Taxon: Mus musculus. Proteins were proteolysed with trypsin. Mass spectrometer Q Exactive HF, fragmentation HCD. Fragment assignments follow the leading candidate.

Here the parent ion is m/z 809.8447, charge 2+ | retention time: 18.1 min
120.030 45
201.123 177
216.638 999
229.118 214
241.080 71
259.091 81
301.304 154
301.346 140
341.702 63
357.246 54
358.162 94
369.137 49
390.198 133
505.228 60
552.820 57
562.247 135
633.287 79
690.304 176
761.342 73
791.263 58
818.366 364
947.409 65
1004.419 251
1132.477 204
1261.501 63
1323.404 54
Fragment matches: 201.123 a2, 229.118 b2, 241.080 int(EE-H2O), 259.091 int(EE), 358.162 b3, 390.198 y4, 505.228 y5, 562.247 y6, 633.287 y7, 690.304 y8, 761.342 y9, 818.366 y10, 947.409 y11, 1004.419 y12, 1132.477 y14
Match: VEEEGAGEGAGAGDGADK, 0.99
Modifications: none
Molecular formula: C63H99N19O31
Precursor mass error: -0.4 ppm
Matched intensity: 56%
Taxon: Mus musculus
Order not shown by the fragments: V1-E2, G5-A6, G15-K18